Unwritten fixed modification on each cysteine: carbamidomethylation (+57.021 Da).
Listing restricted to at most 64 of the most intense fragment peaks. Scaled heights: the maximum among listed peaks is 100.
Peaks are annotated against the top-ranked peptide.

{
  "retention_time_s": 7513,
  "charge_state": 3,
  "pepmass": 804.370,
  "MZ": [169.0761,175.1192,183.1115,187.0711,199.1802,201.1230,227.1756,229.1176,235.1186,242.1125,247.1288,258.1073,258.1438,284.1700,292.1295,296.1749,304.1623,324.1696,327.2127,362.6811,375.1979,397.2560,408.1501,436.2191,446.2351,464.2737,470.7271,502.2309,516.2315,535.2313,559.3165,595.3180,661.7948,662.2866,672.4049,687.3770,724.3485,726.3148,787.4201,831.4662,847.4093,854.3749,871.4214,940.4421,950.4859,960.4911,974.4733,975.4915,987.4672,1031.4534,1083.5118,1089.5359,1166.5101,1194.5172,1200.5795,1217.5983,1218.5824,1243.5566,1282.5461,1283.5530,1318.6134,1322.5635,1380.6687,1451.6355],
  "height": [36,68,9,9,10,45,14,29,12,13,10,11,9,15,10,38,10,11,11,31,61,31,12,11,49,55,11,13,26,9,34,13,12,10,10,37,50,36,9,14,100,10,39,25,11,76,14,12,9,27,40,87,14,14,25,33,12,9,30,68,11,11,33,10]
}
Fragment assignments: 175.1192 -> y1; 258.1073 -> internal QE; 292.1295 -> internal YQ; 304.1623 -> y2; 327.2127 -> b3; 362.6811 -> b6++; 375.1979 -> y3; 436.2191 -> b7++; 446.2351 -> y4; 464.2737 -> b4; 516.2315 -> b8++; 559.3165 -> y5; 595.3180 -> b5; 661.7948 -> b10++; 687.3770 -> y6; 724.3485 -> b6; 726.3148 -> b11++; 847.4093 -> y7; 871.4214 -> b7; 960.4911 -> y8; 1031.4534 -> b8; 1089.5359 -> y9; 1194.5172 -> b9; 1200.5795 -> y10-NH3; 1217.5983 -> y10; 1322.5635 -> b10; 1380.6687 -> y11; 1451.6355 -> b11
Match: RVAHMEFCYQELCQLAAER
Reliability: 0.99
Mods: only the fixed ones | Formula: C102H159N31O31S3 | Intensity explained: 60% | Bonds covered: 16 of 18 | From protein: Spectrin beta chain, non-erythrocytic 1 (Sptbn1, Q62261) | Location: 612-630 | Taxon: Mus musculus | Measured neutral mass: 2410.088 Da | Order taken from the database: R1-A3

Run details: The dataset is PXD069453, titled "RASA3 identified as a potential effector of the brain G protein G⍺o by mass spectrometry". The sample was taken from Mus musculus. Whole brain lysate pretreated with GDP or GTPγS; anti-Gαo or control IgG crosslinked-bead IP; short SDS-PAGE gel plug, in-gel trypsin digestion; nanoACQUITY UPLC C18, Q Exactive Plus DDA HCD. Recorded for this sample: material: whole brain lysate immunoprecipitate; treatment: anti-Gαo IP, GDP; dose: 100 µM nucleotide; extract: gel plug in-gel tryptic digest. The proteins had been digested by trypsin. Tandem mass spectra were obtained on Q Exactive Plus.